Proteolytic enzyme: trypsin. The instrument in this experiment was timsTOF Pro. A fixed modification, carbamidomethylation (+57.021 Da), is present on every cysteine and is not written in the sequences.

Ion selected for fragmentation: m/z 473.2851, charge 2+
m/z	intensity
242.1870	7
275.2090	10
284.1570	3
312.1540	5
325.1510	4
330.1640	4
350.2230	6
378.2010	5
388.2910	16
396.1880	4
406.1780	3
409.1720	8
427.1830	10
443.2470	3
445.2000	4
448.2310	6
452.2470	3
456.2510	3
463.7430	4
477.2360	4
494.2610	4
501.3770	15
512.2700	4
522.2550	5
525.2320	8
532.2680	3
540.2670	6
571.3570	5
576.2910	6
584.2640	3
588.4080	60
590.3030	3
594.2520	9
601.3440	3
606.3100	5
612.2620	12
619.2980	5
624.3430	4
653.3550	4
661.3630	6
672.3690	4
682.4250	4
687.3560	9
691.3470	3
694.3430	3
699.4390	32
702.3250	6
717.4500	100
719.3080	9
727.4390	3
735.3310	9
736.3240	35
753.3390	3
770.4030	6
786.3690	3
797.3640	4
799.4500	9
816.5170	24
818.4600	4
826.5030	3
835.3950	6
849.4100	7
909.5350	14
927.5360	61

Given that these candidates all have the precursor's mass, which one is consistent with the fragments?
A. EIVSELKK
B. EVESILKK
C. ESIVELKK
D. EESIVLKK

Candidate B: EVESILKK.

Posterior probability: 99%
What each peak is: 242.19 [internal LK], 275.21 [y2], 330.16 [a3], 350.22 [y6-H2O^2], 388.29 [y3], 427.18 [b4-H2O], 443.25 [internal ESIL], 445.20 [b4], 501.38 [y4], 540.27 [b5-H2O], 588.41 [y5], 653.36 [b6-H2O], 699.44 [y6-H2O], 717.45 [y6], 799.45 [b7], 816.52 [y7]